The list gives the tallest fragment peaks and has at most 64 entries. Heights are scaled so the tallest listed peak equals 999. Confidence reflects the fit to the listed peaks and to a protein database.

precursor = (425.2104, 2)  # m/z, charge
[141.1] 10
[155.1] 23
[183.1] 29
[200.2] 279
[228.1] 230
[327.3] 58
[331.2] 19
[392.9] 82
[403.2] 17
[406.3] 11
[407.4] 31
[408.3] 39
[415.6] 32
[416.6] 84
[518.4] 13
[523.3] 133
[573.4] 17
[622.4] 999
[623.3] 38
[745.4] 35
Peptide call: NIVDGM(ox)GK
Confidence in the match: 0.90
Modifications: oxidation on M6
Mass error: +0.1 ppm
Intensity explained: 85%
Backbone bonds with an ion: 3 of 7
Source protein: Formate--tetrahydrofolate ligase (fhs, Q189R2)
Residues: 177-184
Observed mass: 848.406 Da
Annotated peaks:
  408.3 y4+
  523.3 y5+
  622.4 y6+
  228.1 b2+
  327.3 b3+
  200.2 a2+
  416.6 prec-H2O++
  623.3 y6+ iso1

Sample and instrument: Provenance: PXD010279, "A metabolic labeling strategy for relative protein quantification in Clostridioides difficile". The sample derives from Clostridioides difficile 630. The sample: strain: 630Δerm; material: cells; extract: cytosolic protein fraction; medium: brain heart infusion (BHI) complex medium; time: late exponential phase; internal standard: 15N-labelled cells grown on 15N-CDCM. Digestion of the proteins employed trypsin. MS2 spectra: CID, acquired on LTQ Orbitrap Velos. Expect fragment mass errors of up to 0.5 m/z.